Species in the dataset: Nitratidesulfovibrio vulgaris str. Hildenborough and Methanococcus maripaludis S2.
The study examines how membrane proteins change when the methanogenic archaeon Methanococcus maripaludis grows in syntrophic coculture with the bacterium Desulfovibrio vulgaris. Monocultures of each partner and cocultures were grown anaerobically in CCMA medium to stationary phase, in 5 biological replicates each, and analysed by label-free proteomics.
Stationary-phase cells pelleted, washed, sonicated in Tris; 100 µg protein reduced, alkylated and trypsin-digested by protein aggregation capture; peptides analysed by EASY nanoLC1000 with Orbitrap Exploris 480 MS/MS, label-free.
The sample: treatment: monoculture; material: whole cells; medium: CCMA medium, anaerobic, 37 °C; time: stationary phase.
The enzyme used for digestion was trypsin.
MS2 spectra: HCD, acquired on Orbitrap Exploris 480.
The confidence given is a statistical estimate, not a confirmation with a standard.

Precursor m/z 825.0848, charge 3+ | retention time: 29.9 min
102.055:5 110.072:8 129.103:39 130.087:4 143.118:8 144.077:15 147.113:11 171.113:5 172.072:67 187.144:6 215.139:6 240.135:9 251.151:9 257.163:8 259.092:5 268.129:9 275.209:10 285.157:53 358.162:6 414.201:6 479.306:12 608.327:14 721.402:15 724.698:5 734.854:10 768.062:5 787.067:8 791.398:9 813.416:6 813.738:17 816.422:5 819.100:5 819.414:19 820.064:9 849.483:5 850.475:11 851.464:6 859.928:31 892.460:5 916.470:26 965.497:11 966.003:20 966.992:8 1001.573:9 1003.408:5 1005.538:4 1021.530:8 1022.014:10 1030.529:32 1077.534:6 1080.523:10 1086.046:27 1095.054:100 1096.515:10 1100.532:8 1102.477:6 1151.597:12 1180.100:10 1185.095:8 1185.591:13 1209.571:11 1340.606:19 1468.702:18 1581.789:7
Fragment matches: 147.113 y1 | 275.209 y2 | 850.475 y7 | 965.497 y8 | 1080.523 y9 | 1209.571 y10 | 1340.606 y11 | 1468.702 y12 | 734.854 y12++ | 1581.789 y13 | 791.398 y13++ | 859.928 y14++ | 916.470 y15++ | 966.003 y16++ | 1030.529 y17++ | 1095.054 y18++ | 1151.597 y19++ | 768.062 y19+++ | 1180.100 y20++ | 787.067 y20+++ | 172.072 b2 | 285.157 b3 | 414.201 b4 | 892.460 b8 | 1005.538 b9 | 129.103 y1-H2O | 130.087 y1-NH3 | 1021.530 y17-H2O++ | 1022.014 y17-NH3++ | 1086.046 y18-H2O++ | 268.129 b3-NH3 | 144.077 a2 | 257.163 a3 | 819.414 prec-NH3+++ | 143.118 internal-GI-CO | 171.113 internal-GI | 251.151 internal-IH | 259.092 internal-EE | 358.162 internal-EEV | 102.055 immonium E | 110.072 immonium H
Candidate peptides: {"NGIEEVIHIKMEDDEIEGFKK": "99%"}
Modifications: none
Monoisotopic mass: 2472.2206 Da
Explained intensity: 78%
Bond coverage: 16 of 20
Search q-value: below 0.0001
Organism: Methanococcus maripaludis
Order not shown by the fragments: E15-F19